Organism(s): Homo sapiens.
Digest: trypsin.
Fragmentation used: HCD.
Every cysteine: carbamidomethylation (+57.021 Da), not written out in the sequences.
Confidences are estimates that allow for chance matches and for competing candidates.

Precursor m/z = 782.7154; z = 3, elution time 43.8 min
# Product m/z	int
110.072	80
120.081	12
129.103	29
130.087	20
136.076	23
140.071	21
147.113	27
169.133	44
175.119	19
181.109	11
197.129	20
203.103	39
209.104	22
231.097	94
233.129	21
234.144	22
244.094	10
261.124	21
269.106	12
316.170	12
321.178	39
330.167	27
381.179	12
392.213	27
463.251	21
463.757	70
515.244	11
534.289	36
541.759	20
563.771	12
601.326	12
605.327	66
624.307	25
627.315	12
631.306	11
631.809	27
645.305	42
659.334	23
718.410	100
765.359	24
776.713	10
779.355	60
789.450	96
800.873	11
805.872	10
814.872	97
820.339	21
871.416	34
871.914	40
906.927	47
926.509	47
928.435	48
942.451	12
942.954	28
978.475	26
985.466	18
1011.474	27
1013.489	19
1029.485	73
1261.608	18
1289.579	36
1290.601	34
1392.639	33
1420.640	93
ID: PVMERWETPYMHALAAAASSK
Est. probability: 0.99
Other possibilities: none found
PTMs: none
Elemental formula: C104H160N28O30S2
Theoretical neutral mass: 2345.1297 Da
Explained intensity: 79%
Protein match: Guanidinoacetate N-methyltransferase (GAMT, Q14353)
Position in protein: 40-60
Taxon: Homo sapiens
Residues the ladder does not order: P1-V2, M3-E7
What each peak is:
ion	m/z
y1+	147.113
y2+	234.144
y3+	321.178
y4+	392.213
y5+	463.251
y6+	534.289
y7+	605.327
y8+	718.410
y9+	789.450
y10+	926.509
y10++	463.757
y13++	659.334
b2+	197.129
b7+	928.435
b8+	1029.485
b8++	515.244
b9++	563.771
b10++	645.305
b11+	1420.640
b12++	779.355
b13++	814.872
b14++	871.416
b15++	906.927
b16++	942.451
b18++	1013.489
y1-H2O+	129.103
y1-NH3+	130.087
b8-H2O+	1011.474
b13-H2O++	805.872
a2+	169.133
a11+	1392.639
precursor-H2O+++	776.713
internal HA-CO	181.109
internal ET-CO	203.103
internal HA	209.104
internal ET	231.097
internal PY-CO	233.129
internal PY	261.124
internal MH	269.106
immonium H	110.072
immonium Y	136.076
b14++ isotope	871.914